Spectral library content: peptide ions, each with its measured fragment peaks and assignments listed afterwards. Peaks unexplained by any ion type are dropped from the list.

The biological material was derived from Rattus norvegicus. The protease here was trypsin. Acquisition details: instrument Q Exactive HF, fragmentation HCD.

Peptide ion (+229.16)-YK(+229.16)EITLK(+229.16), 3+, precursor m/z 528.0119
136.076=42 Y immonium
230.171=100 tag ion
376.277=76 y1+
440.271=31 b3++
489.359=24 y2+
496.814=17 b4++
590.408=34 y3+
703.490=14 y4+
Posterior probability: 98%

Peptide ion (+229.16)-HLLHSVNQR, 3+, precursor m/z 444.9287
110.072=100 H immonium
112.088=5 R-NH3 immonium
158.093=8 y1-NH3+
175.119=28 y1+
230.171=20 tag ion
339.236=5 a1+
361.690=5 y6-H2O++
365.732=6 b4++
367.228=29 b1+
370.694=10 y6++
417.221=7 y3+
480.314=36 b2+
516.293=12 y4+
593.400=32 b3+
603.322=50 y5+
740.380=12 y6+
Posterior probability: 99%